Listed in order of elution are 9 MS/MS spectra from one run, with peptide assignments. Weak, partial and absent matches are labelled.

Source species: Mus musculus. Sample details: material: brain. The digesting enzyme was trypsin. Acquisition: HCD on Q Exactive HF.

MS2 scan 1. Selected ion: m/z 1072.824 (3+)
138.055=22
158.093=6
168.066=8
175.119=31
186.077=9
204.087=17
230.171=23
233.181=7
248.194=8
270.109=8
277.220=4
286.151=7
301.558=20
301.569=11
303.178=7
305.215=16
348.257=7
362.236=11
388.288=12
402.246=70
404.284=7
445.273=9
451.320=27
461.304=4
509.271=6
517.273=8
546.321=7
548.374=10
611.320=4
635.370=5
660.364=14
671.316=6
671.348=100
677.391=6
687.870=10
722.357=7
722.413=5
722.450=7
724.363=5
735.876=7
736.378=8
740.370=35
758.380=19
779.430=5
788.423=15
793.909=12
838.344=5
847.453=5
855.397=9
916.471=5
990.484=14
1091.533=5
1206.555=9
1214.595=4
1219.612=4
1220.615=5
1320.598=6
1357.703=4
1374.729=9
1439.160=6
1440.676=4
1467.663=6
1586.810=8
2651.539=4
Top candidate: [TMTpro]-GM[Oxidation]TNQSDTDNFPDSK[TMTpro]DS[Phospho]PGDVQR selected as M+1
Probability correct: 95%
Other possibilities: none close
Calculated mass: 3214.4371 Da; Organism: Mus musculus
Peak identities:
ion	m/z
y1-NH3	158.09
y1	175.12
int PGD	270.11
y2-NH3	286.15
y2	303.18
whole tag	305.22
b1	362.24
y3	402.25
b2-CH4SO	445.27
b2	509.27
y4	517.27
b3-CH4SO	546.32
int DSK[TMTpro]	635.37
b4-CH4SO	660.36
y6	671.35
y10-H3PO4++	687.87
b4	724.36
y7-H3PO4	740.37
b5-CH4SO	788.42
y12-H3PO4++	793.91
y7	838.34
int PDSK[TMTpro]D	847.45
y8-H3PO4	855.40
b7-CH4SO	990.48
b8-CH4SO	1091.53
b9-CH4SO	1206.56
b10-CH4SO	1320.60
y10-H3PO4	1374.73
b11-CH4SO	1467.66
y12-H3PO4	1586.81

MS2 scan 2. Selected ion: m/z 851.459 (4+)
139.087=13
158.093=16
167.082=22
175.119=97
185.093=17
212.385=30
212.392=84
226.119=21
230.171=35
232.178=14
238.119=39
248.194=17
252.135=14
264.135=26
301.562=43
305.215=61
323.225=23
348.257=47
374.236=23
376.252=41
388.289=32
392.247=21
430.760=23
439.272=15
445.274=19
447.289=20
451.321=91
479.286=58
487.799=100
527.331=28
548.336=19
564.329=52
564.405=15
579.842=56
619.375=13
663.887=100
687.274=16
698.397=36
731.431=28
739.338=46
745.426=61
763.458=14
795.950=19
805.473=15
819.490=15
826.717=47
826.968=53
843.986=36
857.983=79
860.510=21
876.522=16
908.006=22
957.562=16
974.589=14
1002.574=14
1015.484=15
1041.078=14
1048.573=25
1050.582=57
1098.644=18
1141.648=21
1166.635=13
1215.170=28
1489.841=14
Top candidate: [TMTpro]-AATATRPPGPPPAPQPPS[Phospho]PAPSPPPRPALAR selected as M+1
Probability correct: 98%
Other possibilities: none close
Calculated mass: 3400.8094 Da; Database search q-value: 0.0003; Organism: Mus musculus
Peak identities:
ion	m/z
y1-NH3	158.09
int PS-H2O	167.08
y1	175.12
int PS	185.09
int PQ	226.12
int PPG	252.14
whole tag	305.22
a1	348.26
b1	376.25
y8-NH3++	430.76
y8++	439.27
b2	447.29
y9-NH3++	479.29
y9++	487.80
y5	527.33
b3	548.34
b9++	564.33
y11++	579.84
b4	619.38
y13++	663.89
y14-H3PO4++	698.40
b13++	745.43
y7-NH3	763.46
precursor-H3PO4++++	826.72
precursor-H3PO4++++ M+1	826.97
b15++	857.98
y8-NH3	860.51
b6	876.52
y18-H3PO4++	908.01
y9-NH3	957.56
y9	974.59
y11-NH3	1141.65
b13	1489.84

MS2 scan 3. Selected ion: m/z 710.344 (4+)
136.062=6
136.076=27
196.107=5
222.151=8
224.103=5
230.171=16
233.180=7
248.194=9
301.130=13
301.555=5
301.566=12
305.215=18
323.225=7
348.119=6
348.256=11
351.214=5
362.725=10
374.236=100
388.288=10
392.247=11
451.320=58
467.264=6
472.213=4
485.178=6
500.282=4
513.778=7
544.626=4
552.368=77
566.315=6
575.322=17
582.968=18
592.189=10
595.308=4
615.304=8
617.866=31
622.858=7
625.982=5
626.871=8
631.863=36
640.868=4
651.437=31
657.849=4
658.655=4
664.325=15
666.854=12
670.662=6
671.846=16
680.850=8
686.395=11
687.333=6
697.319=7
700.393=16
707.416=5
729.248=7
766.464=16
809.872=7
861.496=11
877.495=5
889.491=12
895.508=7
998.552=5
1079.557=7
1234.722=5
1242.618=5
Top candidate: [TMTpro]-S[Phospho]PPRPSPGSLHYS[Phospho]DEDVTK[TMTpro] selected as M+1
Probability correct: 95%
Other possibilities: none close
Calculated mass: 2836.3331 Da; Organism: Mus musculus
Peak identities:
ion	m/z
immonium Y	136.08
int HY	301.13
whole tag	305.22
int PPR	351.21
b4-H3PO4++	362.73
y1	451.32
b1	472.21
y2	552.37
b9-H3PO4++	575.32
b9-H2O++	615.30
b10-H3PO4++	631.86
y3	651.44
b10-H2O++	671.85
b10++	680.85
b11-H3PO4++	700.39
y4	766.46
y5-H2O	877.50
y5	895.51
y7-H3PO4	1079.56
y8-H3PO4	1242.62

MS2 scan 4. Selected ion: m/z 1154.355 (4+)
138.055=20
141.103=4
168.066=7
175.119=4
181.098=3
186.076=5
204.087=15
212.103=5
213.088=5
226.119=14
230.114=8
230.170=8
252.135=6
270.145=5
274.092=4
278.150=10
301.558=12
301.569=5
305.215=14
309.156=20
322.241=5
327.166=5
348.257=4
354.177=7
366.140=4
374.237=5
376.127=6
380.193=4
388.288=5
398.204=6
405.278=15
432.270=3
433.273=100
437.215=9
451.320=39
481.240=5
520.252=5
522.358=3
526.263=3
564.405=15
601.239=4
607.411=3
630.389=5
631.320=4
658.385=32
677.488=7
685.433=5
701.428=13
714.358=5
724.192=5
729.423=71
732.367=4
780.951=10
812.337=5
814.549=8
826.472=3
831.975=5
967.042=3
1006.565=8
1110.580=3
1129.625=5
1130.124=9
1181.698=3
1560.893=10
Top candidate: [TMTpro]-QPQAPPT[Phospho]PQQTPATQTQGLPTQAQATPQHQQQHLLK[TMTpro] selected as M+2
Probability correct: 50%
Other possibilities: [TMTpro]-QPQAPPTPQQT[Phospho]PATQTQGLPTQAQATPQHQQQHLLK[TMTpro] selected as M+2 (confidence 20%); anything else (confidence 30%)
Too few site-determining ions to place the modification firmly.
Peak identities (best match):
ion	m/z
int QT-H2O	212.10
int PQ	226.12
int QT	230.11
int TPA-H2O	252.14
int TPA	270.15
whole tag	305.22
int QTP-H2O	309.16
int QTP	327.17
int PQQ	354.18
int PPT[Phospho]	376.13
int QTPA	398.20
a1	405.28
b1	433.27
y1	451.32
int PTQAQ	526.26
y2	564.41
int PPT[Phospho]PQ	601.24
a3	630.39
b3	658.39
y3	677.49
a4	701.43
b4	729.42
y10++	780.95
y4	814.55
b5	826.47
b7-H3PO4	1006.57
y17++	1129.63
y17++ M+1	1130.12
y7-NH3	1181.70
y10	1560.89

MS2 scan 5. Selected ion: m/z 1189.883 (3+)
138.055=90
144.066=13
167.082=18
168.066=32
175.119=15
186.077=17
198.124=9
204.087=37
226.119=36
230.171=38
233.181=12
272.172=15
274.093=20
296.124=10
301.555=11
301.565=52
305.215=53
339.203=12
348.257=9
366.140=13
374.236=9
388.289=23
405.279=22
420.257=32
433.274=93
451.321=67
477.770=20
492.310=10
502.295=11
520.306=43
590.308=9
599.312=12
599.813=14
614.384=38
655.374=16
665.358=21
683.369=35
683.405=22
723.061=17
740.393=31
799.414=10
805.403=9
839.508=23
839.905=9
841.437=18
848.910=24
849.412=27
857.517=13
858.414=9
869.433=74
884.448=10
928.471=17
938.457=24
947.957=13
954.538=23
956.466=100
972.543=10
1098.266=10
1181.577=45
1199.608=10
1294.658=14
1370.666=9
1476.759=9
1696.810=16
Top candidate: [TMTpro]-QSYGESPQLLS[Phospho]PTPTEGDQDDRS[Phospho]YK[TMTpro] selected as M+1
Probability correct: 90%
Other possibilities: [TMTpro]-QSYGESPQLLSPT[Phospho]PTEGDQDDRS[Phospho]YK[TMTpro] selected as M+1 (confidence 5%)
Too few site-determining ions to place the modification firmly.
Calculated mass: 3565.6148 Da
Peak identities (best match):
ion	m/z
int PQ-CO	198.12
int PQ	226.12
whole tag	305.22
int PQL	339.20
a1	405.28
y4-H3PO4++	420.26
b1	433.27
y1	451.32
y5-H3PO4++	477.77
a2	492.31
b2-H2O	502.30
b2	520.31
y7-H3PO4++	599.31
y7-H3PO4++ M+1	599.81
y2	614.38
a3	655.37
b3-H2O	665.36
b3	683.37
y3-H3PO4	683.41
b4	740.39
y4-H3PO4	839.51
a5	841.44
y12-H3PO4++	848.91
y12-H3PO4++ M+1	849.41
b5	869.43
a6	928.47
b6-H2O	938.46
y14-H3PO4++	947.96
y5-H3PO4	954.54
b6	956.47
b8	1181.58
b9	1294.66
b11-H3PO4	1476.76
y12-H3PO4	1696.81

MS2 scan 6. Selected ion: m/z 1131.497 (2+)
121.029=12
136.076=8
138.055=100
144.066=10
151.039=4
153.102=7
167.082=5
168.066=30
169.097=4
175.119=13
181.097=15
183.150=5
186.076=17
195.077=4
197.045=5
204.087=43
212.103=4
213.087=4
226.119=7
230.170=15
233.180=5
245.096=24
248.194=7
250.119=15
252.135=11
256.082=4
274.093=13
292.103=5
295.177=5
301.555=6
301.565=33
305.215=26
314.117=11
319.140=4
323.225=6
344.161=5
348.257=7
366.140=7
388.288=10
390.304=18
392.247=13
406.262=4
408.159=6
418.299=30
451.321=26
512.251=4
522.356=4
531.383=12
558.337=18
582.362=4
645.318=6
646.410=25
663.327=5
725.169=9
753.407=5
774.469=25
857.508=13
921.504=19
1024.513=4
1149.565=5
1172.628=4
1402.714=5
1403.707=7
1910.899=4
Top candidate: [TMTpro]-SSS[Phospho]DALS[Phospho]ASFNGDVLGNR selected as M+1
Probability correct: 50%
Other possibilities: [TMTpro]-SS[Phospho]SDALS[Phospho]ASFNGDVLGNR selected as M+1 (confidence 35%); anything else (confidence 15%)
Too few site-determining ions to place the modification firmly.
Organism: Mus musculus
Peak identities (best match):
ion	m/z
y1	175.12
whole tag	305.22
b1	392.25
y5	558.34
b4-H3PO4	663.33
y11	1149.57
y14-H3PO4	1402.71
y14-H3PO4 M+1	1403.71

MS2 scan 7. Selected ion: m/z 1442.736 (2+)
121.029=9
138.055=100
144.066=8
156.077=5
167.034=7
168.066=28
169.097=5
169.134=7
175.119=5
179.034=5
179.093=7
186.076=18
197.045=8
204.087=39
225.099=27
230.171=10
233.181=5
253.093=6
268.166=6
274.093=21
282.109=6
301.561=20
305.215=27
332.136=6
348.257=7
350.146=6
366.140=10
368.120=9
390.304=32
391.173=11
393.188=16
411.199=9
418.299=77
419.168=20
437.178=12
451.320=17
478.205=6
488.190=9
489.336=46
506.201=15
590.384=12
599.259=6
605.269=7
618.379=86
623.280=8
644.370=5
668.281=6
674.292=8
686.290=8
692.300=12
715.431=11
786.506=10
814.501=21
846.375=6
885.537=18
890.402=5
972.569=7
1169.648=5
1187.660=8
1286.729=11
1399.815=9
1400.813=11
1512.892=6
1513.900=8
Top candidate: [TMTpro]-LAEPVASSQVLIVAAAAPTS[Phospho]PDHSPA selected as M+1
Probability correct: 80%
Other possibilities: [TMTpro]-LAEPVASSQVLIVAAAAPTSPDHS[Phospho]PA selected as M+1 (confidence 5%); anything else (confidence 15%)
Too few site-determining ions to place the modification firmly.
Organism: Mus musculus
Peak identities (best match):
ion	m/z
y2-H2O	169.10
int HS	225.10
int DH	253.09
int PVA	268.17
whole tag	305.22
int PDH	350.15
a1	390.30
y4-H2O	393.19
y4	411.20
b1	418.30
int PDHS	437.18
b2	489.34
a3	590.38
y6-H2O	605.27
b3	618.38
y6	623.28
y7-H3PO4	692.30
b4	715.43
a5	786.51
b5	814.50
b6	885.54
y9-H3PO4	890.40
b7	972.57
b9-H2O	1169.65
b9	1187.66
b10	1286.73
b11	1399.82
b11 M+1	1400.81
b12	1512.89
b12 M+1	1513.90

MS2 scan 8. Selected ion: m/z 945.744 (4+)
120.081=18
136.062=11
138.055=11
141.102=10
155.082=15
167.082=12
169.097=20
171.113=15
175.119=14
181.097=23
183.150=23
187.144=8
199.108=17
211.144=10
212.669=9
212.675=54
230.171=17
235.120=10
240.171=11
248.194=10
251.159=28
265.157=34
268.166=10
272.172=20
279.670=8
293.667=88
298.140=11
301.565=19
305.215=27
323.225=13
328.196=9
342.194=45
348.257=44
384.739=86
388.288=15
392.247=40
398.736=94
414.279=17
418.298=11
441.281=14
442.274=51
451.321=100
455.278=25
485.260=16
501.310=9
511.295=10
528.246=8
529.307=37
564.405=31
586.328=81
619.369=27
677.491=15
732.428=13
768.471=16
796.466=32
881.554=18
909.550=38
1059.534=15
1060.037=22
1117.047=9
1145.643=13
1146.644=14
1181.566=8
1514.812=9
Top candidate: [TMTpro]-HPPSYT[Phospho]LPLS[Phospho]PVLSPTLPAEAPTTQVPHLPR selected as M+2
Probability correct: 15%
Other possibilities: [TMTpro]-HPPS[Phospho]YTLPLS[Phospho]PVLSPTLPAEAPTTQVPHLPR selected as M+2 (confidence 10%); anything else (confidence 75%)
Too few site-determining ions to place the modification firmly.
Peak identities (best match):
ion	m/z
y1	175.12
y2	272.17
whole tag	305.22
a1	414.28
b1	442.27
b6-H3PO4++	485.26
y5	619.37
y10	1145.64
y10 M+1	1146.64

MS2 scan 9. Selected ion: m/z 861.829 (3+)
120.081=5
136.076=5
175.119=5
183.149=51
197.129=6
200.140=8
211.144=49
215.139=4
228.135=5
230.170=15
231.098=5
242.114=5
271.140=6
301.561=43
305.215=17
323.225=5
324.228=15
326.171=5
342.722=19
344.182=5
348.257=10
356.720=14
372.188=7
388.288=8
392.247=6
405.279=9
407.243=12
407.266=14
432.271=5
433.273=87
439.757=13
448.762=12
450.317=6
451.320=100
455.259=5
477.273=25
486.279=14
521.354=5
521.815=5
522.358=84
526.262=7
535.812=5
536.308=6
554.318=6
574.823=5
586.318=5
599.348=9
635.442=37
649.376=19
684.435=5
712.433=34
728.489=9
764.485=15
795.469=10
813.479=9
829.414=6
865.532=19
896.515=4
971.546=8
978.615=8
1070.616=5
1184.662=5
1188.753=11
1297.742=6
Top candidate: [TMTpro]-QPS[Phospho]ITTGVNIPIITELAK[TMTpro]
Probability correct: 95%
Other possibilities: none close
Calculated mass: 2582.4582 Da; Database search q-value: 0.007; Organism: Mus musculus
Peak identities:
ion	m/z
int IP-CO	183.15
int IT-H2O	197.13
int NI-CO	200.14
int IP	211.14
int IT	215.14
int NI	228.14
int TE	231.10
int GVN	271.14
whole tag	305.22
int IPI	324.23
int ITE-H2O	326.17
int ITE	344.18
int TGVN	372.19
a1	405.28
b1	433.27
y1	451.32
y2	522.36
int PIITE	554.32
b3-H3PO4	599.35
y3	635.44
b4-H3PO4	712.43
y4	764.49
b5-H3PO4	813.48
y5	865.53
b7-H3PO4	971.55
y6	978.62
b8-H3PO4	1070.62
b9-H3PO4	1184.66
y8	1188.75
b10-H3PO4	1297.74